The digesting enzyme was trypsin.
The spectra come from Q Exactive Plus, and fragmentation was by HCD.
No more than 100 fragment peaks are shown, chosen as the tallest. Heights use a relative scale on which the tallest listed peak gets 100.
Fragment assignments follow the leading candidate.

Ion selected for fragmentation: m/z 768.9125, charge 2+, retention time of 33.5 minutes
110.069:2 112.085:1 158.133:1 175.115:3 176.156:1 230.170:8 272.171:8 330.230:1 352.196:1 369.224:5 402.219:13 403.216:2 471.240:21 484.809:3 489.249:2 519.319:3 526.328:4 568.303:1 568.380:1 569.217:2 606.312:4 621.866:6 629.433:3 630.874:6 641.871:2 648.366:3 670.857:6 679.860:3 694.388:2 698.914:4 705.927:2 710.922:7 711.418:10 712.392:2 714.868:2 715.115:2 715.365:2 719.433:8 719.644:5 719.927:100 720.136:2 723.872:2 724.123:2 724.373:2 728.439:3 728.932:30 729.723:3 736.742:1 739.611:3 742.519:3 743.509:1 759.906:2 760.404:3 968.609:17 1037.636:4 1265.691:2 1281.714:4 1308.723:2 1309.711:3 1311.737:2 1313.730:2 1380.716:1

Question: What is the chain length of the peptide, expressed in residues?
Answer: A total of 9 residues.

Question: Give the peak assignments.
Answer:
272.171,y2 +PR
629.433,y3 +K[+229.1629]
742.519,y4 +L
968.609,y6 +PE
484.809,y6 2+
568.303,y7 2+ +S[+79.9663]
402.219,b2 +[+229.1629]-GD
569.217,b3 +S[+79.9663]
1037.636,y7-H3PO4
519.319,y7-H3PO4 2+
471.240,b3-H3PO4
719.927,prec-H3PO4 2+
759.906,prec-H2O 2+
760.404,prec-NH3 2+
230.170,whole tag

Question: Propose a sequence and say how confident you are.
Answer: [+229.1629]-GDS[+79.9663]PELK[+229.1629]PR
ID confidence: 99%

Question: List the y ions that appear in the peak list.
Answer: y2, y3, y4, y6 and y7.